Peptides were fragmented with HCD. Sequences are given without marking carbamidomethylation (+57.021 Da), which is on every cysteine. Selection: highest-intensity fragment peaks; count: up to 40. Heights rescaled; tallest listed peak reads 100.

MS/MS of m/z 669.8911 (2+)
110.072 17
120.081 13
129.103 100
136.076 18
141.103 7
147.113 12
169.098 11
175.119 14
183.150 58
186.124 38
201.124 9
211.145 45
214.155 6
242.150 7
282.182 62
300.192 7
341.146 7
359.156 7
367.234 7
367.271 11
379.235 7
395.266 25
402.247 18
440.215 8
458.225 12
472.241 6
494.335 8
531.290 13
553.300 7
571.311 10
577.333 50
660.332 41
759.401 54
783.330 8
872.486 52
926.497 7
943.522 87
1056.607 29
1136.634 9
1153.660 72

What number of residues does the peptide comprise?
It contains 12 residues.

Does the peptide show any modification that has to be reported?
No.

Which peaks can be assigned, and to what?
169.098 b2-NH3; 183.150 PL-CO internal; 186.124 b2; 211.145 PL internal; 282.182 b6-NH3^2+; 379.235 b4-NH3; 395.266 PLAL internal; 402.247 y3; 494.335 PLALV internal; 531.290 y4; 577.333 y10^2+; 660.332 y5; 759.401 y6; 872.486 y7; 926.497 y8-NH3; 943.522 y8; 1056.607 y9; 1136.634 y10-NH3; 1153.660 y10

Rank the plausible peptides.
{"GKPLALVEEIRN": "99%"}

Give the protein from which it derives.
Cancer-related nucleoside-triphosphatase (NTPCR, Q9BSD7), residues 149 to 160.